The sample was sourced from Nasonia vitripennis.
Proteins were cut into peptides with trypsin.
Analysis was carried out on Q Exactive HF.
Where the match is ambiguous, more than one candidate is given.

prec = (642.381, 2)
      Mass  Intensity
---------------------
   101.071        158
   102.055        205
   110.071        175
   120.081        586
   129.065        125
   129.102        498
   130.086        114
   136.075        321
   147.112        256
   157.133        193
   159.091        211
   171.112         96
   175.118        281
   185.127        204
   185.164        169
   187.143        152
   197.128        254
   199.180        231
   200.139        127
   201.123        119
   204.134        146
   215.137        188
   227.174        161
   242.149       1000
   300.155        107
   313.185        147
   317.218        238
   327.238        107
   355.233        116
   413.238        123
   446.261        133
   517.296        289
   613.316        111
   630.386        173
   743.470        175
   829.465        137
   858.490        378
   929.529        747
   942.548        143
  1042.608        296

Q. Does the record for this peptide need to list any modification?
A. Negative.

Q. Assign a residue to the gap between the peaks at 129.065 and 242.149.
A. It works out to 113.084, which fits leucine or isoleucine (L/I) (residue mass 113.084).

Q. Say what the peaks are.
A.
101.071 → a2
102.055 → immonium E
129.065 → b2
129.102 → y1-H2O
130.086 → y1-NH3
147.112 → y1
157.133 → internal-AL-CO
171.112 → internal-LG
185.127 → internal-AL
199.180 → internal-LL-CO
204.134 → y2
227.174 → internal-LL
242.149 → b3
300.155 → internal-LAD
317.218 → y3
327.238 → a4
355.233 → b4
413.238 → internal-LLAD
446.261 → y4
517.296 → y5
630.386 → y6
743.470 → y7
858.490 → y8
929.529 → y9
1042.608 → y10

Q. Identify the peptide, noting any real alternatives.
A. GALLADLLAELGK
Certainty: 0.99